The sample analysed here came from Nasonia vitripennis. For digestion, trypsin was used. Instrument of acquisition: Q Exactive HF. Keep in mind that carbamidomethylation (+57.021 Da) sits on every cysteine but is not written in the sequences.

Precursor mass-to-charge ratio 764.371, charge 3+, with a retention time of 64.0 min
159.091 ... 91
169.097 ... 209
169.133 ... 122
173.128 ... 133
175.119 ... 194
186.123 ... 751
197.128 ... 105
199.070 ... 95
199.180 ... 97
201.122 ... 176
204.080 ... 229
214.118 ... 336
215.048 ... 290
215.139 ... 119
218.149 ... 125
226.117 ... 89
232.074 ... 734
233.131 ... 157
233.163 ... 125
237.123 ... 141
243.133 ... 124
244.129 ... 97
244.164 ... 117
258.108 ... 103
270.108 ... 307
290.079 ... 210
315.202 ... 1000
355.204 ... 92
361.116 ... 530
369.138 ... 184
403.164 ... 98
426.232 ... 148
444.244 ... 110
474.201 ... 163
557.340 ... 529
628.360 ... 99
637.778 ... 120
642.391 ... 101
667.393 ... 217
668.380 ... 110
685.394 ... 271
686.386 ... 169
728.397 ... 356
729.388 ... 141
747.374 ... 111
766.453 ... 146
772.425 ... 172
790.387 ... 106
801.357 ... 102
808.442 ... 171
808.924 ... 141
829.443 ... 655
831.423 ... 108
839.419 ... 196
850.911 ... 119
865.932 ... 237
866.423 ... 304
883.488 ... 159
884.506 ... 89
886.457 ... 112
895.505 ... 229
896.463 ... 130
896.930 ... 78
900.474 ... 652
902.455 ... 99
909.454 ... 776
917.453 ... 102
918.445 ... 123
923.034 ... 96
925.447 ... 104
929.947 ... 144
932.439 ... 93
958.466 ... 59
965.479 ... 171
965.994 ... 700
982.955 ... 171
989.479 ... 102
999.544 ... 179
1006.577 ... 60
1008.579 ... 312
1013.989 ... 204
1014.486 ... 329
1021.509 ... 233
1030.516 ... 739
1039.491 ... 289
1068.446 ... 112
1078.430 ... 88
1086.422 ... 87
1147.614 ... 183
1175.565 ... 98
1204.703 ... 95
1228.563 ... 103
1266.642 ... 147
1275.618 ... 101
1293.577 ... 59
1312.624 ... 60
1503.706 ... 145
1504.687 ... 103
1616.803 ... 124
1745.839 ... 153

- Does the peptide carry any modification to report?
  No modifications to list.

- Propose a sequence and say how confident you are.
  ACELSDMDRLTVAGSGALEPAK (0.99)

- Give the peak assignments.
  169.097,internal PA
197.128,internal LT-H2O
201.122,y2-NH3
204.080,a2
215.139,internal LT
218.149,y2
232.074,b2
243.133,internal EL
290.079,internal CE
315.202,y3
361.116,b3
403.164,internal CEL
426.232,y4-H2O
444.244,y4
474.201,b4
628.360,y6
637.778,b11-H2O++
685.394,y7
772.425,y8
829.443,y9
865.932,y17++
900.474,y10
909.454,y18++
965.994,y19++
999.544,y11
1021.509,y20-H2O++
1030.516,y20++
1078.430,b9

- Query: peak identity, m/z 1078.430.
  m/z 1078.430 is identified as b9, representing the first 9 residues (ACELSDMDR), charge 1+.

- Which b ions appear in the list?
  b2, b3, b4 and b9.

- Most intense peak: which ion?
  m/z 315.202: y3, the last 3 residues (PAK), charge 1+.

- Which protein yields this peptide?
  Uncharacterized protein (A0A7M7QY84), residues 222 to 243.